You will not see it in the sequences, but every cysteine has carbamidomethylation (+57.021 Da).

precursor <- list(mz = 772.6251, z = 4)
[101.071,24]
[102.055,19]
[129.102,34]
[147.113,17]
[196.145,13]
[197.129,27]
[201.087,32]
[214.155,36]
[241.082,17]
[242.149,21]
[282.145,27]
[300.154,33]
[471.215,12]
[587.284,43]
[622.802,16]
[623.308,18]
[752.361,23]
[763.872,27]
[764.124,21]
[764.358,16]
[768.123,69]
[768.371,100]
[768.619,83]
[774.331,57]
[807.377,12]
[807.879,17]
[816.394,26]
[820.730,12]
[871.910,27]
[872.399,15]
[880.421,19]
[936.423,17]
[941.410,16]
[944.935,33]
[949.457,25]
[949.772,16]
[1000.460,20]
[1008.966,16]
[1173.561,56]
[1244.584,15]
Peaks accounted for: 147.113 y1; 752.361 y12^2+; 816.394 y13^2+; 880.421 y14^2+; 587.284 y14^3+; 944.935 y15^2+; 1008.966 y16^2+; 949.457 y23^3+; 242.149 b2; 129.102 y1-H2O; 807.377 y13-H2O^2+; 807.879 y13-NH3^2+; 871.910 y14-NH3^2+; 936.423 y15-NH3^2+; 1000.460 y16-NH3^2+; 941.410 b8-NH3; 471.215 b8-NH3^2+; 101.071 a1; 214.155 a2; 768.123 parent-H2O^4+; 768.371 parent-NH3^4+; 201.087 int EA; 102.055 imm E; 768.619 parent-NH3^4+ iso1
Proposed sequence: QLEEEKNSLQEQQEEEEEARKNLEK (prob. 90%)
PTMs: none
Formula: C126H207N37O53
Calculated monoisotopic mass: 3086.4640 Da
Share of listed intensity explained: 66%
Cleavages seen: 7 of 24
From protein: Myosin-10 (MYH10, P35580)
Protein positions: 1340-1364
Protein's organism: Homo sapiens
Residues whose order the peaks leave open: Q1-L2, E3-L9, E14-E24

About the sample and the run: The sample analysed here came from Homo sapiens. The sample: strain: primary erythroid progenitor (CFU-E) cells; material: whole cell lysate; clinical group: healthy donor; treatment: unstimulated, growth factor deprived; method: label-free LC-MS/MS, Q Exactive. Peptides were produced with trypsin as the protease. Tandem mass spectra were obtained by HCD.